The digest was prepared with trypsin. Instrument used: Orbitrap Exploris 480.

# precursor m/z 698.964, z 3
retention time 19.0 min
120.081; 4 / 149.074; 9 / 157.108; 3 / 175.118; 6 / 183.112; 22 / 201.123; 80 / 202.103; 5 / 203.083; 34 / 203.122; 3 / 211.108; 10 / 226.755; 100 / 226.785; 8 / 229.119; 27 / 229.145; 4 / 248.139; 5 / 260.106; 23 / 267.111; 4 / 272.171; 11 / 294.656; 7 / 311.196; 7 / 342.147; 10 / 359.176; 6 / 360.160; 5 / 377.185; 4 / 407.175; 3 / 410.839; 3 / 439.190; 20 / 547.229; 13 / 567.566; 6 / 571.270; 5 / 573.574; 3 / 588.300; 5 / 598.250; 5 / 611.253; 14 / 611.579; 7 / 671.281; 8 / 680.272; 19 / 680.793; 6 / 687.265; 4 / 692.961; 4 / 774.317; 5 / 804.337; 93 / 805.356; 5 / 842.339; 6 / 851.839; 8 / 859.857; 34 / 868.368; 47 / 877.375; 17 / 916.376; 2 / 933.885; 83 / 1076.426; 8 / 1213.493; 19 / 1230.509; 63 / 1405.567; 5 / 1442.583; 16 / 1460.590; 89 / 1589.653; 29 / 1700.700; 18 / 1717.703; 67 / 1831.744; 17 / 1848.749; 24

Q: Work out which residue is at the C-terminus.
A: Arginine [R].

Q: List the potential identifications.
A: EVMQFTEHTDC(cam)EC(cam)RPR, probability 99%

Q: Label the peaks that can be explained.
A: {"804.337": "y12(2+)", "1460.590": "y11", "933.885": "y14(2+)", "201.123": "a2", "1717.703": "y13-H2O", "1230.509": "y9", "868.368": "y13(2+)", "859.857": "y13-NH3(2+)", "1589.653": "y12-H2O", "229.119": "b2", "1848.749": "y14-H2O", "260.106": "internal-MQ", "439.190": "y6(2+)", "1213.493": "y9-NH3", "680.272": "y10(2+)", "877.375": "y6", "1442.583": "y11-H2O", "547.229": "y8(2+)", "272.171": "y2", "342.147": "b3-H2O", "211.108": "b2-H2O", "1076.426": "y8-NH3", "671.281": "y10-H2O(2+)", "294.656": "y4(2+)", "359.176": "y5(2+)", "175.118": "y1", "588.300": "y4", "360.160": "b3", "571.270": "y4-NH3", "120.081": "Imm-F", "692.961": "parent-H2O(3+)", "377.185": "internal-QFT", "267.111": "internal-EH", "407.175": "internal-MQF", "157.108": "y1-H2O"}